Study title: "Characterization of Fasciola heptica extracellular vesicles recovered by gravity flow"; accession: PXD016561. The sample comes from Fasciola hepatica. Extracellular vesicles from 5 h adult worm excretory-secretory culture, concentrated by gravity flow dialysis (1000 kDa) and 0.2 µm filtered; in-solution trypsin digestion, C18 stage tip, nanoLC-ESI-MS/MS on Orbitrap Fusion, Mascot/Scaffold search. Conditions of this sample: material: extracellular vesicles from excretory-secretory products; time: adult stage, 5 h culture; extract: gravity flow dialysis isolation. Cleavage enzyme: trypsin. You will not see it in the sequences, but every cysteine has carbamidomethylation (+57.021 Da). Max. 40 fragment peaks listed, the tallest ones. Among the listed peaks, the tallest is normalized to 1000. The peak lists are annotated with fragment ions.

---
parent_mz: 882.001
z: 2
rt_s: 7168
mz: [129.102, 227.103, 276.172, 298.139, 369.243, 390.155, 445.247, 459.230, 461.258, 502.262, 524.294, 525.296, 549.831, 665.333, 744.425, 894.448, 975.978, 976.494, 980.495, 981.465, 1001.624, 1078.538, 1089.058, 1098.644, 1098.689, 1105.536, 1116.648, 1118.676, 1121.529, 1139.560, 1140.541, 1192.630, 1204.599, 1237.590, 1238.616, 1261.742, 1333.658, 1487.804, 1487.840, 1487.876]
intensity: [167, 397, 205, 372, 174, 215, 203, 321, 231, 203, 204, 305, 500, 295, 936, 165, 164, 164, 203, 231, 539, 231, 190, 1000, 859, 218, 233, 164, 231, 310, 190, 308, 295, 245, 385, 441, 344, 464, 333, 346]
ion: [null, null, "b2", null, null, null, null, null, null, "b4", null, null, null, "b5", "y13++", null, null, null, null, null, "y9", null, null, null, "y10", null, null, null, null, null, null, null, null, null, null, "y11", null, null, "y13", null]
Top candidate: FKPEYPPVSLIGLFR
ID confidence: 90%
Modifications: none | Chemical formula: C87H131N19O20 | Monoisotopic mass: 1761.9818 Da | Intensity explained: 29% | Organism: Fasciola hepatica | Neutral mass: 1761.987 Da | Order not shown by the fragments: F1-K2, P3-E4, P7-R15